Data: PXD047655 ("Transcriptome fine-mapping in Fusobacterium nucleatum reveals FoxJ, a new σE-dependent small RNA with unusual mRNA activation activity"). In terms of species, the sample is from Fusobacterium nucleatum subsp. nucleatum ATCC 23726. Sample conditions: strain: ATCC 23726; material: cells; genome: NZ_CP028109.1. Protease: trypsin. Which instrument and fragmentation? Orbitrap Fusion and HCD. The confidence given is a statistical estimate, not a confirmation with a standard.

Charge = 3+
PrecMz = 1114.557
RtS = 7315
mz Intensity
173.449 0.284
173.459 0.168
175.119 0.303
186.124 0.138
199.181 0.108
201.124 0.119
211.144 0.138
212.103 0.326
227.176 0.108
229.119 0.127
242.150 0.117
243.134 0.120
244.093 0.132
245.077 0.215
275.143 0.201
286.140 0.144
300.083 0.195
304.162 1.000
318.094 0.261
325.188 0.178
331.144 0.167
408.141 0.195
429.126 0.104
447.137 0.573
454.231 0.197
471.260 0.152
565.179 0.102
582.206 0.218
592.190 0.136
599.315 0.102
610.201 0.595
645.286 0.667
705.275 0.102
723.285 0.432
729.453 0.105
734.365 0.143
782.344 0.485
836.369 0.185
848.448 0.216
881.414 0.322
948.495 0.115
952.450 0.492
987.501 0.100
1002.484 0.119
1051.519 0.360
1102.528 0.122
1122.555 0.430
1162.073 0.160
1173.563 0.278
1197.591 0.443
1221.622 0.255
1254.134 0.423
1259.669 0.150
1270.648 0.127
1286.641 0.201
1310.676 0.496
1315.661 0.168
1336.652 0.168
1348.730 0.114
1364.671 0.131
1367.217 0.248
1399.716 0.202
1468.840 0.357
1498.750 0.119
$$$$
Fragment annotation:
y1 175.119
y2 304.162
y5 645.286
y6 782.344
y7 881.414
y8 952.450
y9 1051.519
y10 1122.555
y11 1221.622
y12 1336.652
y21^2 1162.073
y22^2 1197.591
y23^2 1254.134
y24^2 1310.676
y25^2 1367.217
b3-NH3 300.083
b4-NH3 429.126
b5-NH3 592.190
b6-NH3 705.275
b9-NH3 1002.484
internal-II-CO 199.181
internal-II 227.176
internal-AVA 242.150
internal-DE 245.077
internal-ADV 286.140
internal-DEY 408.141
Putative peptide: NSDEYIIIATSRPETMLADVAVAVHPEDER, probability 0.90
Formula: C143H229N39O51S | Calculated mass: 3340.6245 Da | Species: Fusobacterium nucleatum | Precursor neutral mass: 3340.649 Da